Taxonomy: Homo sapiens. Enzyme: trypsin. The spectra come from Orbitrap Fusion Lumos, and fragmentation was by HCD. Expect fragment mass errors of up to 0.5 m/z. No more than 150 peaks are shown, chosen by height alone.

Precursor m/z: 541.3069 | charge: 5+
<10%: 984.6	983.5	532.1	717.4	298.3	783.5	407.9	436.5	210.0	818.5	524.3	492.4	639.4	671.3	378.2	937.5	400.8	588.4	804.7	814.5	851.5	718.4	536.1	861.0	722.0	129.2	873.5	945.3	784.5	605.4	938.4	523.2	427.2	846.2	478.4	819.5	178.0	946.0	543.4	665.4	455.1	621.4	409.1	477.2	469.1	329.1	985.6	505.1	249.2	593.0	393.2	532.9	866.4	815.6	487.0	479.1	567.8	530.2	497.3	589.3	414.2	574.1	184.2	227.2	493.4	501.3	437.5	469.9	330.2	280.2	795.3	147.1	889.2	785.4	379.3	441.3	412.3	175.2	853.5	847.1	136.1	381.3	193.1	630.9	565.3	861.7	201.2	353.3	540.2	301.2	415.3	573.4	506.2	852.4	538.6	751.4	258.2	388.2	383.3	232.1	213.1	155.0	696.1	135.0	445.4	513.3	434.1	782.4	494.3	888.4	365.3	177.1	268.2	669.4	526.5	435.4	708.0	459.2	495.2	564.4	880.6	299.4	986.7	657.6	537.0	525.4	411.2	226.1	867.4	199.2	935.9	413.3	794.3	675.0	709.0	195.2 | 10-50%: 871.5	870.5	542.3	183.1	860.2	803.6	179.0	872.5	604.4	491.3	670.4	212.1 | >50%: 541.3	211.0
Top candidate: IYHSHIDAPKDIASGLIGPLIICKK
Chance of being right: 99%
Modified residues: none
Theoretical neutral mass: 2701.4989 Da
Precursor error: -0.3 ppm
Explained intensity: 23%
Measured neutral mass: 2701.498 Da
Fragment assignments: 136.1 [Y immonium]; 147.1 [y1]; 378.2 [y3]; 407.9 [y7^2+]; 414.2 [b3]; 436.5 [y8^2+]; 491.3 [y4]; 501.3 [b4]; 604.4 [y5]; 605.4 [y5 iso1]; 717.4 [y6]; 718.4 [y6 iso1]; 751.4 [b6]; 803.6 [b15^2+]; 814.5 [y7]; 815.6 [y7 iso1]; 860.2 [b16^2+]; 866.4 [b7]; 867.4 [b7 iso1]; 871.5 [y8]; 872.5 [y8 iso1]; 937.5 [b8]; 938.4 [b8 iso1]; 984.6 [y9]; 985.6 [y9 iso1]